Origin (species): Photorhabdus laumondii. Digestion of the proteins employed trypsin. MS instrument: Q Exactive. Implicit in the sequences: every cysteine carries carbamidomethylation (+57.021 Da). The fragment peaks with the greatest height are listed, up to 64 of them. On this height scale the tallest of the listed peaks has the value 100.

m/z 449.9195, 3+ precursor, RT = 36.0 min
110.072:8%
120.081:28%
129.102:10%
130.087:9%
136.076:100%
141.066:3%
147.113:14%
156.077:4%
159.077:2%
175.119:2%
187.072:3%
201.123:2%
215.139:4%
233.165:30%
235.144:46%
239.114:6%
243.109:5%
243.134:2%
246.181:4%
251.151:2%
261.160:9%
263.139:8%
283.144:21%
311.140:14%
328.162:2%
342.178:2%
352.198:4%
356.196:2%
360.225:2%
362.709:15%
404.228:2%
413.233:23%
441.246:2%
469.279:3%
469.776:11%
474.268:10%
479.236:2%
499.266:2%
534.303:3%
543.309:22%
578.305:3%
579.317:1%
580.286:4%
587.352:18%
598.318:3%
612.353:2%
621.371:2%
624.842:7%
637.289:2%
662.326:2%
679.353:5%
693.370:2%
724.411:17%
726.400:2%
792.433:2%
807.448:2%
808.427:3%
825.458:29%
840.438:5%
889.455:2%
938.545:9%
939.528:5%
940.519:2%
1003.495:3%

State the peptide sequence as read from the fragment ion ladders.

From precursor m/z 449.9195 and charge 3+, the neutral mass comes to 1346.737 Da.

y series from the C-terminal end, starting value H2O + H+ (19.018):
y1 147.113: +128.095 = K
y2 246.181: +99.068 = V
y3 360.225: +114.044 = N
y4 474.268: +114.043 = N
y5 587.352: +113.084 = L/I
y6 724.411: +137.059 = H
y7 825.458: +101.047 = T
y8 938.545: +113.087 = L/I
What remains between the final y ion and the whole peptide (MH+)? 409.20 = a stretch of undetermined residues

That gives <409.20>LTHLNNVK; these steps do not settle the rest. Read L as L or I.

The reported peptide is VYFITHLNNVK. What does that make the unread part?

409.20 Da is VYF, whose residues add up to 409.200.
Its calculated mass is 1346.735 Da, and the precursor gives 1346.737.

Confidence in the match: confident, 99%
Marked peaks: y1+ = 147.11, y2+ = 246.18, y3+ = 360.23, y4+ = 474.27, y5+ = 587.35, y6+ = 724.41, y6++ = 362.71, y7+ = 825.46, y7++ = 413.23, y8+ = 938.55, y8++ = 469.78, y9++ = 543.31, y10++ = 624.84, b2+ = 263.14, y1-H2O+ = 129.10, y1-NH3+ = 130.09, y7-H2O+ = 807.45, y7-NH3+ = 808.43, y7-H2O++ = 404.23, y9-H2O++ = 534.30, a2+ = 235.14, int. IT = 215.14, int. FI-CO = 233.17, int. TH = 239.11, int. HL = 251.15, int. FI = 261.16, int. YF-CO = 283.14, int. YF = 311.14, int. NNV = 328.16, int. LNN = 342.18, int. ITH = 352.20, int. LNNV = 441.25, int. HLNN = 479.24, int. FITH = 499.27, imm. H = 110.07, imm. F = 120.08, imm. Y = 136.08